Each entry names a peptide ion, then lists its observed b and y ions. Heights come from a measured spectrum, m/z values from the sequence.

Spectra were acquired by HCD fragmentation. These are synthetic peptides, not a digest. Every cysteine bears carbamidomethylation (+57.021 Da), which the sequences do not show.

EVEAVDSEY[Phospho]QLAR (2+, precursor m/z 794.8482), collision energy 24
175.119 5 y_1
229.118 4 b_2
246.156 5 y_2
358.161 15 b_3
359.240 4 y_3
429.198 31 b_4
487.299 4 y_4
528.266 16 b_5
616.271 5 y_10++
643.293 6 b_6
680.793 20 y_11++
730.328 18 y_5
859.371 12 y_6
946.403 31 y_7
1061.430 100 y_8
1160.498 37 y_9
1231.535 25 y_10
1360.578 12 y_11

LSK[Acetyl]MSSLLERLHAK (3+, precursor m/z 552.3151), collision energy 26
147.113 2 y_1
201.123 9 b_2
218.150 4 y_2
371.229 4 b_3
502.269 1 b_4
533.822 4 y_9++
577.338 26 y_10++
624.394 1 y_5
642.858 59 y_11++
719.398 4 b_12++
727.911 68 y_12++
753.437 2 y_6
754.916 3 b_13++
771.427 100 y_13++
866.521 2 y_7
1153.669 1 y_10
1284.709 1 y_11

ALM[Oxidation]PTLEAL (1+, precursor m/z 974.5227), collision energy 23
332.164 14 b_3
530.264 7 b_5
643.366 100 y_6
772.391 51 b_7
790.401 13 y_7
843.428 55 b_8

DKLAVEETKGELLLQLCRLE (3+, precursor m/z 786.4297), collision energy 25
148.060 52 y_1
244.129 43 b_2
261.145 19 y_2
357.213 38 b_3
409.713 5 y_6++
417.246 19 y_3
428.250 33 b_4
466.255 14 y_7++
527.319 38 b_5
577.276 62 y_4
579.339 5 y_9++
600.809 14 b_11++
643.860 5 y_10++
656.361 19 b_6
657.351 38 b_12++
690.360 62 y_5
713.893 67 b_13++
736.419 10 y_12++
770.435 52 b_14++
818.419 86 y_6
834.464 38 b_15++
851.464 19 y_14++
886.452 14 b_8
891.006 33 b_16++
915.985 57 y_15++
931.503 62 y_7
965.519 57 y_16++
971.022 10 b_17++
1001.038 100 y_17++
1014.547 10 b_9
1044.587 24 y_8
1049.072 24 b_18++
1057.580 95 y_18++
1105.614 19 b_19++

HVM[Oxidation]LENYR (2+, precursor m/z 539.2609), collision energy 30
175.119 9 y_1
237.135 100 b_2
338.182 3 y_2
384.170 4 b_3
421.197 3 y_6++
452.225 11 y_3
470.731 5 y_7++
497.254 3 b_4
581.268 11 y_4
626.297 4 b_5
694.352 27 y_5
740.340 4 b_6
841.387 86 y_6
903.403 1 b_7
940.456 38 y_7

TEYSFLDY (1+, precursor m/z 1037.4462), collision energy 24
182.081 1 y_1
231.098 16 b_2
297.108 11 y_2
394.161 32 b_3
410.192 12 y_3
481.193 31 b_4
557.261 31 y_4
628.261 57 b_5
644.293 26 y_5
741.345 92 b_6
807.356 43 y_6
856.372 100 b_7

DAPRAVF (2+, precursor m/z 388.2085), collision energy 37
166.086 55 y_1
187.071 13 b_2
256.135 2 b_5++
265.155 3 y_2
295.176 5 y_5++
440.225 13 b_4
492.293 8 y_4
511.262 15 b_5
589.346 100 y_5
610.331 4 b_6

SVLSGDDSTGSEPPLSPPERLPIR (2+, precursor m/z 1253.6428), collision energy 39
175.119 33 y_1
187.108 12 b_2
300.192 5 b_3
385.256 16 y_3
498.340 10 y_4
654.441 10 y_5
686.409 100 y_12++
822.957 4 y_15++
873.481 4 y_16++
880.536 3 y_7
916.997 44 y_17++
974.510 21 y_18++
977.589 14 y_8
1064.621 3 y_9
1274.758 5 y_11
1371.811 13 y_12

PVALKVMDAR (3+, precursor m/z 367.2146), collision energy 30
175.119 13 y_1
197.128 15 b_2
246.156 100 y_2
268.166 32 b_3
304.710 3 b_6++
360.197 19 y_6++
361.183 20 y_3
381.250 7 b_4
416.739 6 y_7++
452.258 12 y_8++
492.223 46 y_4
501.792 7 y_9++
509.345 2 b_5
591.292 49 y_5
719.387 22 y_6
832.471 5 y_7
903.508 2 y_8

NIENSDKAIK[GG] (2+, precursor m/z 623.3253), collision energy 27
228.134 39 b_2
261.156 67 y_1
357.177 20 b_3
374.240 12 y_2
445.277 4 y_3
471.220 4 b_4
509.762 4 y_8++
558.252 4 b_5
566.304 15 y_9++
573.372 5 y_4
688.399 9 y_5
775.431 19 y_6
872.411 18 b_8
889.474 45 y_7
985.495 40 b_9
1018.516 100 y_8

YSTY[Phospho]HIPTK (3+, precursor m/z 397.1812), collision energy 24
147.113 11 y_1
248.160 6 y_2
251.103 5 b_2
345.213 35 y_3
366.623 6 b_5++
419.697 6 y_6++
423.165 2 b_6++
458.297 5 y_4
470.220 35 y_7++
513.736 100 y_8++
595.356 3 y_5
732.239 12 b_5
838.386 5 y_6
845.323 2 b_6

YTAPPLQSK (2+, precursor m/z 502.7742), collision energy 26
234.145 2 y_2
265.118 26 b_2
286.674 1 y_5++
335.200 42 y_6++
336.155 2 b_3
362.203 2 y_3
370.719 11 y_7++
572.340 26 y_5
669.393 100 y_6
740.430 63 y_7
841.478 14 y_8

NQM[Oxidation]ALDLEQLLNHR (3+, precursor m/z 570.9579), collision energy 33
175.119 30 y_1
213.614 3 y_3++
243.109 39 b_2
270.156 7 y_4++
312.178 28 y_2
326.698 9 y_5++
390.144 15 b_3
390.727 8 y_6++
426.221 67 y_3
455.249 10 y_7++
461.181 13 b_4
511.791 23 y_8++
539.305 100 y_4
569.304 41 y_9++
574.265 8 b_5
625.846 35 y_10++
652.389 67 y_5
661.365 54 y_11++
689.292 20 b_6
734.882 26 y_12++
780.448 59 y_6
802.376 8 b_7
909.490 29 y_7
931.419 3 b_8
1022.574 12 y_8
1059.478 2 b_9
1137.601 22 y_9
1250.685 6 y_10
1321.722 2 y_11

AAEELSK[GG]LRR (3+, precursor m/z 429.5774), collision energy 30
143.081 14 b_2
175.119 5 y_1
272.124 1 b_3
343.725 1 y_4++
387.241 8 y_5++
443.783 22 y_6++
508.304 39 y_7++
572.825 100 y_8++
608.344 41 y_9++